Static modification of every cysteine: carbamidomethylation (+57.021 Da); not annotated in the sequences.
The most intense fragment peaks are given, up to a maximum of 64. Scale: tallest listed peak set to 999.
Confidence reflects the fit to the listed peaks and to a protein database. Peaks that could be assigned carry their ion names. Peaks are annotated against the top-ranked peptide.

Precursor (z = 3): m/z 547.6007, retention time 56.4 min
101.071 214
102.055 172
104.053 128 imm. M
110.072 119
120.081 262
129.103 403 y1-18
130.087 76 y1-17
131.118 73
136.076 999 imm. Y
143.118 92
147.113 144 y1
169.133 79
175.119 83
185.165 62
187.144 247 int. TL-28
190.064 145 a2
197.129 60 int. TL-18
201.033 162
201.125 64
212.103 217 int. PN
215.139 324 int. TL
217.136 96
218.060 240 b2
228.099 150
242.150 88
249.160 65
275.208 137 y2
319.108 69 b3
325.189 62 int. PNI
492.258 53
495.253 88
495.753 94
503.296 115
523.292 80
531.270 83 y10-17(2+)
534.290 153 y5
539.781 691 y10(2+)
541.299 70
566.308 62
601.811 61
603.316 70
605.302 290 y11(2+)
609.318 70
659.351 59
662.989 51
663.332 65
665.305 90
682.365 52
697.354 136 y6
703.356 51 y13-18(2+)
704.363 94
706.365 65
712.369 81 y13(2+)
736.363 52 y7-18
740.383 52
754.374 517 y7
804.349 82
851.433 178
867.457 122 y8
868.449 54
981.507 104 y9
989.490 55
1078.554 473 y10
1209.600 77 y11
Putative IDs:
  GCTLMPNIGYGSDKK, 99%
Theoretical neutral mass: 1639.7698 Da | Mass error: +6.4 ppm | Matched intensity: 64% | Cleavages seen: 11 of 14 | Stretches of unproven order: G1-C2, G11-D13

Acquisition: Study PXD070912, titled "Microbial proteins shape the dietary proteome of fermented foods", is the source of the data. The sample: material: tempeh; extract: SDS lysate, S-Trap tryptic peptides. The sample was digested using trypsin. Fragment spectra were generated by HCD and measured on Orbitrap Exploris 480.